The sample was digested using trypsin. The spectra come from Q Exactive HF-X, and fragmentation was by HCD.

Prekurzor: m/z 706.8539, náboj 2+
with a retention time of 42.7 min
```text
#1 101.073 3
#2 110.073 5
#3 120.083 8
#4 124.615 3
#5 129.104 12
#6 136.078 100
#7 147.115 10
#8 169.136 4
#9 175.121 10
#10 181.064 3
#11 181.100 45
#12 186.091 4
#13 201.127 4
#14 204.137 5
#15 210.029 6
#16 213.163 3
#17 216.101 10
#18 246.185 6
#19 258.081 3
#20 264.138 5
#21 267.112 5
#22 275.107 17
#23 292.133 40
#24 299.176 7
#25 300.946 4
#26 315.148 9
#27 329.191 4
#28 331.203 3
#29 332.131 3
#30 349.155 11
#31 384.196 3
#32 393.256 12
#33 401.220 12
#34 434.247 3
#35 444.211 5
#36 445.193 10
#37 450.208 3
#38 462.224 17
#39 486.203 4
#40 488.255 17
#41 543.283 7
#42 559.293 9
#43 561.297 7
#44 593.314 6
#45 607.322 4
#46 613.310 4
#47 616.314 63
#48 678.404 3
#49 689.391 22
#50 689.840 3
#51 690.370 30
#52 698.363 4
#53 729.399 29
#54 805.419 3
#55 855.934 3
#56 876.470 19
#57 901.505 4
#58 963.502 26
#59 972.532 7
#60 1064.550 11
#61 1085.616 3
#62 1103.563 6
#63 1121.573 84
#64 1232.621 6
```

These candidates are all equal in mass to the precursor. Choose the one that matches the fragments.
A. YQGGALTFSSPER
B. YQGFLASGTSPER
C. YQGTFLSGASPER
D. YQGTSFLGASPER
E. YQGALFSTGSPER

D - YQGTSFLGASPER.

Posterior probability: 0.99
Annotated peaks: {"136.078": "imm(Y)", "1121.573": "y11", "616.314": "y6", "292.133": "b2", "729.399": "y7", "963.502": "y9", "876.470": "y8", "488.255": "y4", "275.107": "b2-NH3", "401.220": "y3", "1064.550": "y10", "349.155": "b3", "175.121": "y1", "216.101": "int. GAS", "559.293": "y5", "120.083": "imm(F)", "1103.563": "y11-H2O", "264.138": "a2", "186.091": "int. QG", "101.073": "imm(Q)", "450.208": "b4", "384.196": "y3-NH3", "332.131": "b3-NH3"}